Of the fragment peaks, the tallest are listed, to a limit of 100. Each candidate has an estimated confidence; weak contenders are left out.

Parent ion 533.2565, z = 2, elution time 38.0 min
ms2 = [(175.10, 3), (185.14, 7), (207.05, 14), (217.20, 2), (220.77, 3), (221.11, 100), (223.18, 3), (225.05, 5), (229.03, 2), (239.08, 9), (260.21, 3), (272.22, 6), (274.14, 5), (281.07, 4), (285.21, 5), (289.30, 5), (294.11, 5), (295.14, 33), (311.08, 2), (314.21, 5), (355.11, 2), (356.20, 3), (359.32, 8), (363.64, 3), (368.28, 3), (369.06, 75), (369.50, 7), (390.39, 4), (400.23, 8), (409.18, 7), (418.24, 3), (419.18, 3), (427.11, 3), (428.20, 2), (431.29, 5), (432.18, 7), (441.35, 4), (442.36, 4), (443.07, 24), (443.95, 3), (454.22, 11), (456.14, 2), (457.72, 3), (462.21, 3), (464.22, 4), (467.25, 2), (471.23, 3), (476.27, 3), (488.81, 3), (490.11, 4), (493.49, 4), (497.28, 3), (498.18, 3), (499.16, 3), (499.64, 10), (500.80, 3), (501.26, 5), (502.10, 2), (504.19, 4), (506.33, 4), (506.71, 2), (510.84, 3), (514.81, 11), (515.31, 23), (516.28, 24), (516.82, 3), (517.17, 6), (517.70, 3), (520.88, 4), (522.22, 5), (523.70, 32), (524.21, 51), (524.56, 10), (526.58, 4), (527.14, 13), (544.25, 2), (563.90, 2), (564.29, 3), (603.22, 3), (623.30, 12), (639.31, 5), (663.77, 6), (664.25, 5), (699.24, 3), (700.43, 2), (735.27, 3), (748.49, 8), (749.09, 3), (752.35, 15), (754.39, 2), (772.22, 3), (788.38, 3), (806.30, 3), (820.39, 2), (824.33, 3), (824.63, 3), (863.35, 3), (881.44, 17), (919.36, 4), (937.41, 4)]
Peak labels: precursor-H2O²⁺ (524.21), a5 (516.28), b4 (443.07), y7 (881.44), y6 (752.35), y5 (623.30), b2 (185.14), y3 (409.18), b3 (314.21), y2 (294.11), b6-H2O (639.31), y4 (522.22), b8 (919.36), y7-H2O (863.35), b4 M+1 (443.95), b7-H2O (754.39), b5 (544.25)
First choice: ALEETIDM[+15.9949]K
ID confidence: almost certain
Chemical formula: C44H76N10O18S; Precursor mass error: -7.1 ppm; Intensity explained: 24%; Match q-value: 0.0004; Protein match: ENTH domain-containing protein (AB1Y20_016550, A0AB34ID40); Protein's organism: Prymnesium parvum; Neutral mass: 1064.498 Da

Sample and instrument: The sample was sourced from Prymnesium parvum. The digestion used trypsin. The peptide ions were fragmented by CID; the mass spectrometer was Orbitrap Fusion. Fragment m/z values are accurate only to about 0.5.